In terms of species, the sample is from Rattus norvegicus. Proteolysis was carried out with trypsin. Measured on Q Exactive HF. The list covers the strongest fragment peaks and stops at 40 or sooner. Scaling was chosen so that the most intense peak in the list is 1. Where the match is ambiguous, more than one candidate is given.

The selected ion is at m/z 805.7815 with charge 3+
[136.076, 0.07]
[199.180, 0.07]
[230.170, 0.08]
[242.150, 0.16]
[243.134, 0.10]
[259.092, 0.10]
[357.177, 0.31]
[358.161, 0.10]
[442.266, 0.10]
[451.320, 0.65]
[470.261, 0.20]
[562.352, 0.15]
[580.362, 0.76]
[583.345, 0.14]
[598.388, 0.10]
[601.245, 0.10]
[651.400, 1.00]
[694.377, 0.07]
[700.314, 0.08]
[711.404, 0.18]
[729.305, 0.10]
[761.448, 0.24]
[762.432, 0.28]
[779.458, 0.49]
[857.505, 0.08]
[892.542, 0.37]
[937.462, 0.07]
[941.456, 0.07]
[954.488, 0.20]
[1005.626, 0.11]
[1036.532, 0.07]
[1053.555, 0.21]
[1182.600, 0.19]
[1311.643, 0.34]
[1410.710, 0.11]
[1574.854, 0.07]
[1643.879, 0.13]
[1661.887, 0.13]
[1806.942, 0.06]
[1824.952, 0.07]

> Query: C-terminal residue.
Lysine, written K.

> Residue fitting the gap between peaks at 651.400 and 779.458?
Observed 128.058, residue mass 128.059, matched to glutamine (Q).

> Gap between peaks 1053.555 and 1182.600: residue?
Subtraction gives 129.045, which matches the residue mass of glutamate (E) (129.043).

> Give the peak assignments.
451.320 y_1 +K(+304.21)
580.362 y_2 +E
651.400 y_3 +A
779.458 y_4 +Q
892.542 y_5 +L
1005.626 y_6 +I
243.134 b_2 +LE
357.177 b_3 +N
470.261 b_4 +L
583.345 b_5 +L
711.404 b_6 +Q
954.488 b_9 +GGE
1053.555 b_10 +V
1182.600 b_11 +E
1311.643 b_12 +E
1410.710 b_13 +V
562.352 y_2-18
761.448 y_4-18
762.432 y_4-17
694.377 b_6-17
937.462 b_9-17
1036.532 b_10-17
442.266 a_4
242.150 internal LQ
259.092 internal EE
358.161 internal EVE

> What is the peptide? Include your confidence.
LENLLQGGEVEEVILQAEK(+304.21) - 99%

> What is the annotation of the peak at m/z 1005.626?
The ion at m/z 1005.626 is y_6, corresponding to the last 6 residues (ILQAEK), charge 1+.